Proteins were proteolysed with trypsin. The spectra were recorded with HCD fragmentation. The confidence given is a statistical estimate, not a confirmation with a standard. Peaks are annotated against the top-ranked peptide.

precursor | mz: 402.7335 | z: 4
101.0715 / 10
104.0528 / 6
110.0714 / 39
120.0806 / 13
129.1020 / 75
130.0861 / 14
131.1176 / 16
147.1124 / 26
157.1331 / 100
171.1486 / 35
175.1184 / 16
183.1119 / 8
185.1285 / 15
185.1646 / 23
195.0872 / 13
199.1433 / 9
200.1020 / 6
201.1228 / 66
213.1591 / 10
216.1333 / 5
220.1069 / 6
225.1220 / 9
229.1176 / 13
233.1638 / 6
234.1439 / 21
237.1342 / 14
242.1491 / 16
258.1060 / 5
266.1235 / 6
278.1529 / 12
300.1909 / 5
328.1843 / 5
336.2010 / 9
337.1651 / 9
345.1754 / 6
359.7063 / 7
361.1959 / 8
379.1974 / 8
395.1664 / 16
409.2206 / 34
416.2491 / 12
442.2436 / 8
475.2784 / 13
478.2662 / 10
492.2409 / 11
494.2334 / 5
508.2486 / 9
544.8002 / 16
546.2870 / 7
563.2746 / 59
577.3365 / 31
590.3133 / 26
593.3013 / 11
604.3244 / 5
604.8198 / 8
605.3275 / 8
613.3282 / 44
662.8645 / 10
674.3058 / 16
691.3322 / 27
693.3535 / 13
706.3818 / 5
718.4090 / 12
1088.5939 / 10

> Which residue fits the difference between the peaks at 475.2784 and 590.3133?
Difference 115.0349, in line with aspartate (D) (residue mass 115.0269).

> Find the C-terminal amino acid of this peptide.
The residue is lysine (K).

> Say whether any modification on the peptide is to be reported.
No reportable modification.

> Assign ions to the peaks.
{"147.11": "y1+", "234.14": "y2+", "475.28": "y4+", "590.31": "y5+", "718.41": "y6+", "359.71": "y6++", "416.25": "y7++", "1088.59": "y10+", "544.80": "y10++", "613.33": "y11++", "409.22": "y11+++", "662.86": "y12++", "442.24": "y12+++", "185.13": "b2+", "577.34": "b6+", "129.10": "y1-H2O+", "130.09": "y1-NH3+", "216.13": "y2-H2O+", "345.18": "y3-NH3+", "604.32": "y11-H2O++", "604.82": "y11-NH3++", "157.13": "a2+", "171.15": "int. VV-CO", "185.16": "int. IV-CO", "195.09": "int. HG", "199.14": "int. VV", "201.12": "int. DI-CO", "213.16": "int. IV", "229.12": "int. DI", "237.13": "int. VH", "242.15": "int. IQ", "258.11": "int. GAE", "266.12": "int. HGA", "336.20": "int. VVH", "395.17": "int. HGAE", "101.07": "imm Q", "110.07": "imm H"}

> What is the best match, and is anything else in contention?
AIVVHGAELKDIQSK
How sure: 99%

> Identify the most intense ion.
m/z 157.1331 is due to a2+, that is, the first 2 residues (AI), charge 1+, minus CO.